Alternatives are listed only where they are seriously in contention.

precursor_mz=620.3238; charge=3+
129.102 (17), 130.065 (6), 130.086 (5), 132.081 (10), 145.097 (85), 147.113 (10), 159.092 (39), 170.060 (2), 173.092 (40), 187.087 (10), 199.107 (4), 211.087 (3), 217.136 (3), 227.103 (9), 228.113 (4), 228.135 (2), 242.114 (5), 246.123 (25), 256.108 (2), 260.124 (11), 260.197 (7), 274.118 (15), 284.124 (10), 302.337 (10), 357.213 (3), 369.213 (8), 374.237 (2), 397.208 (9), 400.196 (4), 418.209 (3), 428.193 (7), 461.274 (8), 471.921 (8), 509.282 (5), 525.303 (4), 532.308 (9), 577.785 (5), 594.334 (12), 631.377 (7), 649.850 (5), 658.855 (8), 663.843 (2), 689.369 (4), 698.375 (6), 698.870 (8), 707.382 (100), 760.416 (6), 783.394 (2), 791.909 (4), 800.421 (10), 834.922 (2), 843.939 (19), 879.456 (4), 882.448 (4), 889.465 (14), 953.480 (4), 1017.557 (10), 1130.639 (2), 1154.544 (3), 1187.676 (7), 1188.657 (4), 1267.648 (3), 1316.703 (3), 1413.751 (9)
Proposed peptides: {"TASWPEGLKEEVASNLK": 0.99}
Explained intensity: 84%
Bond coverage: 16 of 16
Order taken from the database: none
Annotation:
y13^2+	707.382
a2	145.097
b2	173.092
immonium W	159.092
internal-SW-28	246.123
y15^2+	843.939
y1-18	129.102
internal-SW	274.118
y8	889.465
y11^2+	594.334
b3	260.124
y14^2+	800.421
y9	1017.557
y1	147.113
internal-PEG	284.124
y5	532.308
internal-PEGL	397.208
y13	1413.751
internal-PE	227.103
y4	461.274
y12^2+	658.855
y13-17^2+	698.870
y2	260.197
y6	631.377
b4-18	428.193
y13-18^2+	698.375
y7	760.416
y9^2+	509.282
y12-18^2+	649.850
b3-18	242.114
y1-17	130.086
y14-17^2+	791.909
y16^2+	879.456
internal-PE-28	199.107
b9-17	953.480
internal-PEGLK	525.303
y12	1316.703
y3-17	357.213
y10	1130.639
internal-SW-18	256.108
y3	374.237
internal-NL	228.135

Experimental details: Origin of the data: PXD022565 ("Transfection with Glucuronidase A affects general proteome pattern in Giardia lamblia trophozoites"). Taxon: Giardia duodenalis assemblage B. Conditions of this sample: strain: WBC6; material: trophozoites; genotype: wild type (untransfected); medium: modified TYI-S-33. Digestion: trypsin. Acquisition: HCD on Q Exactive HF.